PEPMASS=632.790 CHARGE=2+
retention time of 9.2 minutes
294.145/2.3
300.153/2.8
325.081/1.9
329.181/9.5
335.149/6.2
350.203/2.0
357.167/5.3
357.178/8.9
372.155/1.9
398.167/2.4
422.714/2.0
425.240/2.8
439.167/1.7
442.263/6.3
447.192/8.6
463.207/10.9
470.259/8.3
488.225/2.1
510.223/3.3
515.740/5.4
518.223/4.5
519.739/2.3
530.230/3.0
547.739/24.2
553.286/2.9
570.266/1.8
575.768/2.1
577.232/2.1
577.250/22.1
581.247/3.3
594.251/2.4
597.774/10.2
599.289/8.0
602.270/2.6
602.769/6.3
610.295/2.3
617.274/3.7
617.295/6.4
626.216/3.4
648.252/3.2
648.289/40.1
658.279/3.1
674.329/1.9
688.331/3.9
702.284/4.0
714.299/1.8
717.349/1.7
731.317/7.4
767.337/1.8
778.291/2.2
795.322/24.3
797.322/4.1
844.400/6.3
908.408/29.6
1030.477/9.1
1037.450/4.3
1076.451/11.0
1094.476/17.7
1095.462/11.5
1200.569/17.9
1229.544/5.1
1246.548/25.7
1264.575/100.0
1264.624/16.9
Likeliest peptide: AVGELM[Oxidation]ANQC[Carbamidomethyl]R
Probability: 99%
Matched intensity: 67%
Source protein: DNA-directed RNA polymerase subunit beta (rpoB, B2UQY2)
Taxon: Akkermansia muciniphila
Residues the ladder does not order: A1-V2, C10-R11
Fragment annotation: 1264.575 [prec] | 648.289 [y5] | 908.408 [y7] | 795.322 [y6] | 547.739 [y9^2] | 577.250 [y4] | 1094.476 [y9] | 1076.451 [y9-H2O] | 463.207 [y3] | 329.181 [a4] | 1030.477 [y9-CH4SO] | 357.178 [b4] | 447.192 [internal-GELM[Oxidation]] | 470.259 [b5] | 599.289 [b6-H2O] | 617.295 [b6] | 442.263 [a5] | 335.149 [y2] | 515.740 [y9-CH4SO^2] | 1037.450 [y8] | 688.331 [b7] | 510.223 [y8-H2O^2] | 300.153 [internal-GEL] | 398.167 [y6^2] | 778.291 [y6-NH3]

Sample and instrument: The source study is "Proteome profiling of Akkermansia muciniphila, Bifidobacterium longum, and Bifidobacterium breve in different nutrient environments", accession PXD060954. The sample analysed here came from Akkermansia muciniphila ATCC BAA-835. Recorded for this sample: strain: ATCC BAA-835; treatment: monoculture; medium: BHI base medium; material: cell pellet; time: 24 h. The proteins had been digested by trypsin. Acquisition instrument: timsTOF Pro.